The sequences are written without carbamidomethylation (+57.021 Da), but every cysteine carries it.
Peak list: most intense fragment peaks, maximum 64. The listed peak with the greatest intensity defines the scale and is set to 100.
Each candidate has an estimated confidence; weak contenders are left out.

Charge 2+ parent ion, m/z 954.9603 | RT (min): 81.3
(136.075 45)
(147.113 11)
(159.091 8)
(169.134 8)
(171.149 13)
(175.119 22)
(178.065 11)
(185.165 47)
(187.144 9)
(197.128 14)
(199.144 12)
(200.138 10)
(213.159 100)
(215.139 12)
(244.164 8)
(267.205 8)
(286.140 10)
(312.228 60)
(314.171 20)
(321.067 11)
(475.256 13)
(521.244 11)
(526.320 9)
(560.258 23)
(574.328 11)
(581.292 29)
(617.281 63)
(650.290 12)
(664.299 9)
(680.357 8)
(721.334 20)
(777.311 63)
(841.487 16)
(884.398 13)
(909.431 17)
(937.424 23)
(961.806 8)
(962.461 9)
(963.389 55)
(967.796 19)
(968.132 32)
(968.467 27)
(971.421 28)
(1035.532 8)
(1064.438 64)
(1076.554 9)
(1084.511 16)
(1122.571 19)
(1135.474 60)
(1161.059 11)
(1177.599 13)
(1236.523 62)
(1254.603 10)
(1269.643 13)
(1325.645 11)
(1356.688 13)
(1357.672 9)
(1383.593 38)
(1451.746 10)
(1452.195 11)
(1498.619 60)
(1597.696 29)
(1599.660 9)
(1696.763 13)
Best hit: LVVVDFTATWCGPCQR (prob. 99%)
Modified residues: only the fixed ones; Chemical formula: C84H129N23O24S2; Error: +2.0 ppm; Share of listed intensity explained: 57%; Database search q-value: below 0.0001; Protein's organism: Nasonia vitripennis; Residues whose order the peaks leave open: L1-V2, P13-Q15
Matched peaks:
* 159.09 = immonium W
* 171.15 = int VV-CO
* 175.12 = y1
* 185.17 = a2
* 199.14 = int VV
* 213.16 = b2
* 312.23 = b3
* 314.17 = int VVD
* 526.32 = b5
* 560.26 = y4
* 617.28 = y5
* 777.31 = y6
* 963.39 = y7
* 1064.44 = y8
* 1135.47 = y9
* 1236.52 = y10
* 1383.59 = y11
* 1498.62 = y12
* 1597.70 = y13
* 1696.76 = y14

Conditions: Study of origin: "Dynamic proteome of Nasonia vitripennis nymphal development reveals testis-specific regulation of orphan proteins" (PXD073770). Sample species: Nasonia vitripennis. The sample was digested using trypsin. Note that the instrument was Q Exactive HF.